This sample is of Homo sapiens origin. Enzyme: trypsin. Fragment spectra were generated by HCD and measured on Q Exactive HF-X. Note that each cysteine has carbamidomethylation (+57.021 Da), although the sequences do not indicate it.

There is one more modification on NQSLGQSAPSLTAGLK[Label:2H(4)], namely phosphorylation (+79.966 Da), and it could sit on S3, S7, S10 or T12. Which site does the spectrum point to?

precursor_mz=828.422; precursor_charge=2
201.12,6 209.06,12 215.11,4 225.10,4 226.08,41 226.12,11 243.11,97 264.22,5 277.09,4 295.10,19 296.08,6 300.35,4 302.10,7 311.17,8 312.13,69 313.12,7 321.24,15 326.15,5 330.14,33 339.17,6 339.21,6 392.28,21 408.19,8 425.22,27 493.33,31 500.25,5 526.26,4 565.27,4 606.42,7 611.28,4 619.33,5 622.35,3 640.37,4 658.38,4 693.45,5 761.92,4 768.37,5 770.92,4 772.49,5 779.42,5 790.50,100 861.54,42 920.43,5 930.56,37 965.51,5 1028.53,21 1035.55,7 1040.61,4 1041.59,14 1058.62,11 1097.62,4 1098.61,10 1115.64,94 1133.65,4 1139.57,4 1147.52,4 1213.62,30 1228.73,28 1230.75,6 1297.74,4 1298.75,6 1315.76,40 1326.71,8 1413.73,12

Placement on S7 fits y7 at 693.45, y8 at 790.50 and y9 at 861.54; placement on S10 does not. b3 at 330.14, y10 at 1028.53 and y12 at 1213.62 will fit S7 but will not fit S3. ion(s): y5 at 493.33, y8 at 790.50 and y9 at 861.54 | fits: S7 | does not fit: T12. site: S7 | peptide: NQSLGQS[Phospho]APSLTAGLK[Label:2H(4)].

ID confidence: 99%
Explained peaks: 790.50 -> y8 | 243.11 -> b2 | 1115.64 -> y12-H3PO4 | 312.13 -> b3-H2O | 861.54 -> y9 | 226.08 -> b2-NH3 | 1315.76 -> y14-H3PO4 | 930.56 -> y10-H3PO4 | 330.14 -> b3 | 493.33 -> y5 | 1213.62 -> y12 | 1228.73 -> y13-H3PO4 | 425.22 -> b4-H2O | 392.28 -> y4 | 1028.53 -> y10 | 321.24 -> y3 | 1413.73 -> y14 | 1058.62 -> y11-H3PO4 | 1326.71 -> y13 | 606.42 -> y6 | 313.12 -> b3-NH3 | 201.12 -> SL internal | 768.37 -> b8-H3PO4 | 693.45 -> y7 | 772.49 -> y8-H2O | 264.22 -> y2 | 500.25 -> b5 | 1139.57 -> y11-NH3 | 225.10 -> b2-H2O | 215.11 -> a2 | 658.38 -> y14-H3PO4²⁺ | 611.28 -> b6-NH3